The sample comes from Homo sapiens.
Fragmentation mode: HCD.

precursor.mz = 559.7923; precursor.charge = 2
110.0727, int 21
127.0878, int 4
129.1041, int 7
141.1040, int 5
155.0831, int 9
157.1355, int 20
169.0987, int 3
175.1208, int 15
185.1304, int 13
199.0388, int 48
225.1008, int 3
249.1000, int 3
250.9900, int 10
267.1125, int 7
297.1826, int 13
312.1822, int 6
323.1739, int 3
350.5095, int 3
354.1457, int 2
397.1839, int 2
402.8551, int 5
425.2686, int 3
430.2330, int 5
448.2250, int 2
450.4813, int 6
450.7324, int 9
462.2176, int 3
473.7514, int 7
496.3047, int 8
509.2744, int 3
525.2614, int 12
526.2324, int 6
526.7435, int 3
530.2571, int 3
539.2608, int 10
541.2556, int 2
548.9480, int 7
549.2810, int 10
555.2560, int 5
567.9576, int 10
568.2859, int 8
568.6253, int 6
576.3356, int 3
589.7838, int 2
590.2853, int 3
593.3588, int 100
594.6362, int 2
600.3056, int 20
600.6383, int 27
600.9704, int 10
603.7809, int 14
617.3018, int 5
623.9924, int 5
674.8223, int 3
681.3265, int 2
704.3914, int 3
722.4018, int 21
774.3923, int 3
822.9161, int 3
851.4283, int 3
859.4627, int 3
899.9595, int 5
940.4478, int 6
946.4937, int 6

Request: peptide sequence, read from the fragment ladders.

Precursor m/z 559.7923, charge 2+, neutral mass 1117.570 Da.

y ladder as read from the C-terminus, with water plus a proton (19.018) as the base:
y1 175.1208: +156.1030 = R
y2 312.1822: +137.0614 = H
y3 425.2686: +113.0864 = L/I
y4 496.3047: +71.0361 = A
y5 593.3588: +97.0541 = P
y6 722.4018: +129.0430 = E
y7 859.4627: +137.0609 = H
y8 946.4937: +87.0310 = S
Last y ion to whole peptide (MH+): 172.08 = possibly A + T (order not shown)

Starting from a proton (1.007), the b series reads from the N-terminus:
b(n) 397.1839: +396.1766 = a gap that this step does not resolve
b(n) 526.2324: +129.0485 = E

Putting the steps together: <172.08>SHEPALHR. This is not a full sequence. L stands for leucine or isoleucine, which have the same mass.

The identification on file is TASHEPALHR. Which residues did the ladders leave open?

The gap of 172.08 is TA, calculated 172.085.
The whole peptide comes to 1117.563 Da, against 1117.570 measured.

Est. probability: 99%
Labelled peaks: 110.0727 imm H | 141.1040 internal-PA-CO | 155.0831 b2-H2O | 157.1355 internal-AL-CO | 169.0987 internal-PA | 175.1208 y1 | 185.1304 internal-AL | 225.1008 internal-SH | 249.1000 internal-HE-H2O | 267.1125 internal-HE | 297.1826 y5^2 | 312.1822 y2 | 354.1457 internal-SHE | 397.1839 b4 | 425.2686 y3 | 430.2330 y7^2 | 473.7514 y8^2 | 496.3047 y4 | 509.2744 y9^2 | 526.2324 b5 | 576.3356 y5-NH3 | 593.3588 y5 | 704.3914 y6-H2O | 722.4018 y6 | 859.4627 y7 | 946.4937 y8